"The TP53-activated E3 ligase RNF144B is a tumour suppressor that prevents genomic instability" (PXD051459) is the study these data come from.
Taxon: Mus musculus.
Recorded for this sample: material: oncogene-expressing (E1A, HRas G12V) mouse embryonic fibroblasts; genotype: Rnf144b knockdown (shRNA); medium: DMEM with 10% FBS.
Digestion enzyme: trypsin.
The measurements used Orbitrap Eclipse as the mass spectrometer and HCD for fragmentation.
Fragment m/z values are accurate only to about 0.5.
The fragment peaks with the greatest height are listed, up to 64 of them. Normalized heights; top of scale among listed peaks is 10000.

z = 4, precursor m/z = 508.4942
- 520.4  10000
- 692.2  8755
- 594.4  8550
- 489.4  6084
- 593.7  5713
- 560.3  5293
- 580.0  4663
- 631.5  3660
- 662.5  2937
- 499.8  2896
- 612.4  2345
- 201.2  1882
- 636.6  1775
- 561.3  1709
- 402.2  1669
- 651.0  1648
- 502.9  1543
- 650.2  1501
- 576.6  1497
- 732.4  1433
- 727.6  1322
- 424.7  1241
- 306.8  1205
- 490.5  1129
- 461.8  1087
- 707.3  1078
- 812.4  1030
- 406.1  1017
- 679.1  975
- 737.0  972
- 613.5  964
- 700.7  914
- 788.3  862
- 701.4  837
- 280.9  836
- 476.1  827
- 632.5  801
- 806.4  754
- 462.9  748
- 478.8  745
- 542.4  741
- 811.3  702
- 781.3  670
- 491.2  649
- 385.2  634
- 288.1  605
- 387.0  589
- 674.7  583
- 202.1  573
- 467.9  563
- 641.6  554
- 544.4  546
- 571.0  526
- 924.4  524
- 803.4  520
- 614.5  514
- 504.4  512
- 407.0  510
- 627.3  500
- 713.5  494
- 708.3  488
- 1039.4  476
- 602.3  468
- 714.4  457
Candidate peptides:
- DDDRN(deam)GHIDFITAASNLR 0.85
Modified residues: deamidation on N5
Chemical formula: C84H131N27O32
Calculated monoisotopic mass: 2029.9453 Da
Precursor error: +1.2 ppm
Matched intensity: 43%
Cleavages seen: 10 of 17
Protein match: Ubiquitin-like modifier-activating enzyme 6 (Uba6, Q8C7R4)
Species: Mus musculus
Neutral mass: 2029.948 Da
Ion assignments:
y5^2 280.9
y2 288.1
y3-NH3 385.2
y3 402.2
b7^2 406.1
y4 489.4
y4 isotope 490.5
b9^2 520.4
y5-H2O 542.4
y5 560.3
y5 isotope 561.3
b10^2 593.7
y6 631.5
y6 isotope 632.5
b11^2 650.2
b12^2 700.7
y7 732.4
b15-H2O^2 806.4
b7 811.3
b8 924.4
b9 1039.4